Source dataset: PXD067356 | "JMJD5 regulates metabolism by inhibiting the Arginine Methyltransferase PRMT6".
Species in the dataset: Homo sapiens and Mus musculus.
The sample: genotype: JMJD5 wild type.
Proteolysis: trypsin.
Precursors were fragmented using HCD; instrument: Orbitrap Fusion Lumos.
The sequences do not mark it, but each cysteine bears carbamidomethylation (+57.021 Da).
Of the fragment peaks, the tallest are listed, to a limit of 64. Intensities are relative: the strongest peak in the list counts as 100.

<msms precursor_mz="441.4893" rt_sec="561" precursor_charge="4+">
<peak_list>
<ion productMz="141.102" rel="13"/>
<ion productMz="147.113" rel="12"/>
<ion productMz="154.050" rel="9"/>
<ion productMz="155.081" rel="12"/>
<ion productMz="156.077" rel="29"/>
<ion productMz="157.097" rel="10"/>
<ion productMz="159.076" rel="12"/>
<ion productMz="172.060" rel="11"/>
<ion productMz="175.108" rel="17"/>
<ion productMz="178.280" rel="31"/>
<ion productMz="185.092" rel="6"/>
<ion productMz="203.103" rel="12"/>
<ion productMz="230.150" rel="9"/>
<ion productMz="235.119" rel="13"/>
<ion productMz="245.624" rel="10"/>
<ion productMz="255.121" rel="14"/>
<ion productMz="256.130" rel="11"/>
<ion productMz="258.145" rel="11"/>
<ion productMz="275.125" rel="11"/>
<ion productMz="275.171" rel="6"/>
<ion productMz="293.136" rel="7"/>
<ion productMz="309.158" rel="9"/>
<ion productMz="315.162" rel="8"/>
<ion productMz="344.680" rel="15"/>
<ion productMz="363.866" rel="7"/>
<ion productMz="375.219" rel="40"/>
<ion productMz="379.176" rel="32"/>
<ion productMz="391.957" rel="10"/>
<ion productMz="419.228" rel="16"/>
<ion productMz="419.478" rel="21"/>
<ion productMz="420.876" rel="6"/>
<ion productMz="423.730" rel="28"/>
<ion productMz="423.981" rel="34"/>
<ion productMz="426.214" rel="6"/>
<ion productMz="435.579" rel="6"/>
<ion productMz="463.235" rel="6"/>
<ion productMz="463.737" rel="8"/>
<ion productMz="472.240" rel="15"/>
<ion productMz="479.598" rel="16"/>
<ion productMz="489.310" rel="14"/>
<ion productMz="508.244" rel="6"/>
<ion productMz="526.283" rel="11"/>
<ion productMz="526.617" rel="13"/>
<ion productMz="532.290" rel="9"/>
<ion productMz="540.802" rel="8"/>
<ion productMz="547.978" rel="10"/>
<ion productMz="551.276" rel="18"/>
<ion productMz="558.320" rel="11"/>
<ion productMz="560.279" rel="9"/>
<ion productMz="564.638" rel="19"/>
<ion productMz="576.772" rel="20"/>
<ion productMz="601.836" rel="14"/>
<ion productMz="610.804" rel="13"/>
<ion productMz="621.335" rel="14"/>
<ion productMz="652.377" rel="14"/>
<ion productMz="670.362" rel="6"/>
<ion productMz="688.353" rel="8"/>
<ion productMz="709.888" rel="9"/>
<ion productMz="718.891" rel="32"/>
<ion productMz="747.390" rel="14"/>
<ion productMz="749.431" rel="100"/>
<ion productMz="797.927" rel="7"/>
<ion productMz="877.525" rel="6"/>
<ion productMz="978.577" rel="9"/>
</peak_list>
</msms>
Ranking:
1) APGTPHSHTKPYVRSK, firm
Mods: none
Elemental formula: C78H123N25O22
Theoretical neutral mass: 1761.9275 Da
Error: +0.4 ppm
Share of listed intensity explained: 45%
Bond coverage: 12 of 15
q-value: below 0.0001
Observed mass: 1761.928 Da
Order not fixed by the main ion series: G3-T4, V13-S15
Peak assignments:
- 749.43: y6
- 375.22: y6(2+)
- 423.98: y15(4+)+i
- 718.89: y12(2+)
- 423.73: y15(4+)
- 564.64: y15(3+)
- 479.60: y12(3+)
- 652.38: y5
- 601.84: y10(2+)
- 489.31: y4
- 141.10: a2
- 147.11: y1
- 558.32: y9(2+)
- 256.13: int. PGT
- 309.16: b4-H2O
- 709.89: y12-H2O(2+)
- 532.29: y14(3+)
- 978.58: y8
- 688.35: int. PHSHTK
- 797.93: y14(2+)
- 670.36: y11(2+)
- 877.53: y7